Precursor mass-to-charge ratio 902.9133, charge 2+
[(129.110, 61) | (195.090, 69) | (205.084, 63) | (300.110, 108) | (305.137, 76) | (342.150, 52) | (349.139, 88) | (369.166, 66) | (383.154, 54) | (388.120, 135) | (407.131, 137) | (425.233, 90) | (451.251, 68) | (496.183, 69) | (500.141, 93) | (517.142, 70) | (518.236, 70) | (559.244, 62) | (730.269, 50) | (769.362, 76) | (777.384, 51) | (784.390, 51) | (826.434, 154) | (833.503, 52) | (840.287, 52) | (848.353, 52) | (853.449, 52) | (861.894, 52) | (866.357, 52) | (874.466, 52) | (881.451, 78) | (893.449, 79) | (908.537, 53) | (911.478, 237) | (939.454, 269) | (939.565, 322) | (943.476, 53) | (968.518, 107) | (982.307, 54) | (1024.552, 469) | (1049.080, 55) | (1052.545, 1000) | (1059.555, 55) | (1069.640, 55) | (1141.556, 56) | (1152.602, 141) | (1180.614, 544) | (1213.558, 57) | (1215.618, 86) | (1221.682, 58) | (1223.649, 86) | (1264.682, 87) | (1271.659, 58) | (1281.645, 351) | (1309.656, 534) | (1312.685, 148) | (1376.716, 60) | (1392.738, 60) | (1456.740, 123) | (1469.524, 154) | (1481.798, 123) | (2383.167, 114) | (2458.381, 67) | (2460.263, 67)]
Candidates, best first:
- (-17.03)-QTESPSRGLIQEM(+15.99)SGDA [fairly high, 90%]
Monoisotopic mass: 1803.7945 Da
Precursor error: +9.7 ppm
Bond coverage: 7 of 16
From protein: Semaphorin-4D (SEMA4D, Q92854)
Residues: 534-550
Taxon: Homo sapiens
Stretches of unproven order: Q1-R7, G8-L9, S14-G15, D16-A17
Fragment assignments: 1052.545 b10 | 1180.614 b11 | 1309.656 b12 | 1024.552 a10 | 939.454 b9 | 349.139 y4 | 769.362 b7 | 518.236 int(IQEM(+15.99)) | 496.183 y5 | 205.084 y2 | 866.357 y8 | 848.353 y8-H2O

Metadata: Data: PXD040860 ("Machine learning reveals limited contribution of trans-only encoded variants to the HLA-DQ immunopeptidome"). Species of origin: Homo sapiens. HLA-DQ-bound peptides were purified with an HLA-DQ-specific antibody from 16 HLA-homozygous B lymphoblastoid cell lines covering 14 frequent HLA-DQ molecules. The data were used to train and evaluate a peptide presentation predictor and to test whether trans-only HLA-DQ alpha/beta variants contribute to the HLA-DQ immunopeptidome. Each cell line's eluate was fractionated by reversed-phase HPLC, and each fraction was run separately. Experimental condition: run type: fraction series; strain: IHW09043; material: HLA-homozygous B lymphoblastoid cells; medium: RPMI with 15% fetal bovine serum and sodium pyruvate; extract: HLA-DQ-bound peptides (SPVL3 antibody affinity eluate); fraction: RP-HPLC fraction 22. The samples were not digested with a protease. Measurements were performed with TripleTOF 5600 as the instrument.